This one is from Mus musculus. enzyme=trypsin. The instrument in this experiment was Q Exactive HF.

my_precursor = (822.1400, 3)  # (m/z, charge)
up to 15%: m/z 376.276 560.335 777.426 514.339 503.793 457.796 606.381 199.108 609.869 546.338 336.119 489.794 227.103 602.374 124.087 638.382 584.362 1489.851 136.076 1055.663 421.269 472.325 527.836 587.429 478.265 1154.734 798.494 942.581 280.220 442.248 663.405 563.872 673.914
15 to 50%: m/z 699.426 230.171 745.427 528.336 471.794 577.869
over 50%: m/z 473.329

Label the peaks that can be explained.
376.276 -> y1 | 473.329 -> y2 | 602.374 -> y3 | 699.426 -> y4 | 798.494 -> y5 | 587.429 -> b1 | 503.793 -> b5²⁺ | 560.335 -> b6²⁺ | 609.869 -> b7²⁺ | 638.382 -> b8²⁺ | 777.426 -> b10²⁺ | 584.362 -> y3-H2O | 942.581 -> b5-CH4SO | 1055.663 -> b6-CH4SO | 1154.734 -> b7-CH4SO | 1489.851 -> b10-CH4SO | 199.108 -> internal-PE-CO | 227.103 -> internal-PE | 336.119 -> internal-GYD | 136.076 -> Y immonium | 230.171 -> cleaved tag

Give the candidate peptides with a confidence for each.
[+229.1629]-K[+229.1629]GM[+15.9949]NTLVGYDLVPEPK[+229.1629], 90%

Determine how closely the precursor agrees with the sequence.
From the calculated m/z, 822.1411, an error of -1.4 ppm follows.

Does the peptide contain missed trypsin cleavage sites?
1 in total, after K1.

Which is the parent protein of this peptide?
Cytochrome c oxidase subunit 5A, mitochondrial (Cox5a, P12787), residues 68 to 83.